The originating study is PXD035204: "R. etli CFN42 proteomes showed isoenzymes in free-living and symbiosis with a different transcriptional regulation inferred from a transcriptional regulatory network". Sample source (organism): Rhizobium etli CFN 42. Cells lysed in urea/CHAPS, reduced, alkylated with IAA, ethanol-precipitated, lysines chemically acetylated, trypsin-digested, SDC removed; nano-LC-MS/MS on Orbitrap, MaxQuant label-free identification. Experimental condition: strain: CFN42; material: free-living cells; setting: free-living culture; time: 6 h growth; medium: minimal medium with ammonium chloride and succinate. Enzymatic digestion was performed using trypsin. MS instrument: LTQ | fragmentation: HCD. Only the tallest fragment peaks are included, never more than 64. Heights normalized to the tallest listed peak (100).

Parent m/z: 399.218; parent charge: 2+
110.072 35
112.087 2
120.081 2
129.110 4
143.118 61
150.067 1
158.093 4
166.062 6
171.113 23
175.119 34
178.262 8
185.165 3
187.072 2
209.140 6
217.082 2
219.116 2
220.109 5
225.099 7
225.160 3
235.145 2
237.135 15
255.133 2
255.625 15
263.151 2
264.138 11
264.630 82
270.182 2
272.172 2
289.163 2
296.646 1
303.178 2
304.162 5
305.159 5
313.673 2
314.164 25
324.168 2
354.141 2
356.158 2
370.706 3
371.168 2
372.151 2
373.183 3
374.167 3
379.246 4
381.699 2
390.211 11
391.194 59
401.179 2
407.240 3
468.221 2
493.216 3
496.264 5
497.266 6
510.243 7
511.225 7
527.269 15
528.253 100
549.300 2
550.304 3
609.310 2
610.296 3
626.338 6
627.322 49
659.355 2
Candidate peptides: {"GIVHSER": "secure"}
Molecular formula: C33H56N12O11
Calculated monoisotopic mass: 796.4192 Da
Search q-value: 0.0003
Fragment annotation:
| m/z | ion |
|---|---|
| 528.253 | y4 |
| 264.630 | y4(2+) |
| 143.118 | a2 |
| 391.194 | y3 |
| 627.322 | y5 |
| 110.072 | imm(H) |
| 175.119 | y1 |
| 314.164 | y5(2+) |
| 171.113 | b2 |
| 255.625 | y4-H2O(2+) |
| 237.135 | int. VH |
| 390.211 | precursor-H2O(2+) |
| 510.243 | y4-H2O |
| 225.099 | int. HS |
| 511.225 | y4-NH3 |
| 209.140 | int. VH-CO |
| 305.159 | y5-H2O(2+) |
| 304.162 | y2 |
| 158.093 | y1-NH3 |
| 379.246 | a4 |
| 374.167 | y3-NH3 |
| 370.706 | y6(2+) |
| 373.183 | y3-H2O |
| 610.296 | y5-NH3 |
| 407.240 | b4 |
| 354.141 | int. HSE |
| 217.082 | int. SE |
| 609.310 | y5-H2O |
| 112.087 | imm(R-NH3) |
| 324.168 | int. VHS |
| 270.182 | b3 |